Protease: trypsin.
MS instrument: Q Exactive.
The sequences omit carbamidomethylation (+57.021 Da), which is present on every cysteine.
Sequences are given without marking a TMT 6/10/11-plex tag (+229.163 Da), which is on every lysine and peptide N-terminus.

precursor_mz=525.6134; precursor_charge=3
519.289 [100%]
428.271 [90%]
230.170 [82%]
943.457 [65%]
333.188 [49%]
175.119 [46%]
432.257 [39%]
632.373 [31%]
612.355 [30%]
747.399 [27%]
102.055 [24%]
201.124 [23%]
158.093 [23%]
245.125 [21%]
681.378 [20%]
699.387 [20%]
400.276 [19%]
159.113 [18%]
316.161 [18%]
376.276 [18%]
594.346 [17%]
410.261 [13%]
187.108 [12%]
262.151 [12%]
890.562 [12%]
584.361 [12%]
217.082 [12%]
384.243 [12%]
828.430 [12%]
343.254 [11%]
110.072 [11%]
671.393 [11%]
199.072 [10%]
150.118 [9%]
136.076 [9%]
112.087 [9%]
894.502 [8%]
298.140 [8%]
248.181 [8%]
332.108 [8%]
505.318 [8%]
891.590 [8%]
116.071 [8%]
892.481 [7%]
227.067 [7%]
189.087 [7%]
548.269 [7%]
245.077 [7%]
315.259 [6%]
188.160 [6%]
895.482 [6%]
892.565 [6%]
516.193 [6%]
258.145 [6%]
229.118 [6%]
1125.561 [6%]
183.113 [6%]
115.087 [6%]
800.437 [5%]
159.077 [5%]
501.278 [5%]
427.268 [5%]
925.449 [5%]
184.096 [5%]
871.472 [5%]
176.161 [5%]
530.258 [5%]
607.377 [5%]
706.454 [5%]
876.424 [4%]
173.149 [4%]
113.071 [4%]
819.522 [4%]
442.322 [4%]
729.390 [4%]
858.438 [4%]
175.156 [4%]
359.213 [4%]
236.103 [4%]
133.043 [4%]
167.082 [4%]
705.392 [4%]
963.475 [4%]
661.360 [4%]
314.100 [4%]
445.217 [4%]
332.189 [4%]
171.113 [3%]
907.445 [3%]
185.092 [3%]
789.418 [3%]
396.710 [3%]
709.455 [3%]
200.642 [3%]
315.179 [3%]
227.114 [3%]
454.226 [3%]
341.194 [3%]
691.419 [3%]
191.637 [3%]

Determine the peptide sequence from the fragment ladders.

Precursor (3+) at m/z 525.6134: neutral mass 1573.818 Da.

y series, reading in from the C-terminus, initial value water plus a proton (19.018):
y1 175.119: +156.101 = R
y2 262.151: +87.032 = S
y3 333.188: +71.037 = A
y4 432.257: +99.069 = V
y5 519.289: +87.032 = S
y6 632.373: +113.084 = L/I
y7 747.399: +115.026 = D
y9 963.475: +216.076 = maybe D + T, or E + S; order not shown
Mass difference, last y ion to MH+: 611.35 = residues left unassigned

b series, read from the N-terminus, beginning at a proton (1.007):
b2 428.271: +427.264 = maybe P + T, after taking off the terminal +229.16; order not shown
b4 612.355: +184.084 = maybe P + S; order not shown
b5 699.387: +87.032 = S
b6 828.430: +129.043 = E
b7 943.457: +115.027 = D

Together the steps give <gap 427.264><gap 184.084>SEDLSVASR, with each open stretch written as its mass. L = Leu or Ile.

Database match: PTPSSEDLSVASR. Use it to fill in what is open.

427.264 = (tmt)-PT (calculated 427.263)
184.084 = PS (calculated 184.085)
Calculated mass 1573.815 Da; observed 1573.818 Da.

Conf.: confident
Annotation:
519.289,y5
428.271,b2
230.170,whole tag
943.457,b7
333.188,y3
175.119,y1
432.257,y4
632.373,y6
612.355,b4
747.399,y7
102.055,immonium E
201.124,int LS
158.093,y1-NH3
245.125,y2-NH3
681.378,b5-H2O
699.387,b5
400.276,a2
159.113,int SV-CO
316.161,y3-NH3
594.346,b4-H2O
410.261,b2-H2O
187.108,int SV
262.151,y2
584.361,a4
217.082,int SE
828.430,b6
671.393,a5
199.072,int SE-H2O
112.087,immonium R-NH3
332.108,int SED
227.067,int ED-H2O
189.087,int SE-CO
245.077,int ED
516.193,int PSSED
258.145,int SVA
229.118,int DL
1125.561,b9-H2O
183.113,int LS-H2O
800.437,a6
159.077,int AS
501.278,y5-H2O
925.449,b7-H2O
729.390,y7-H2O
858.438,y8-H2O
167.082,int PS-H2O
963.475,y9
314.100,int SED-H2O
171.113,int VA
185.092,int PS
315.179,y3-H2O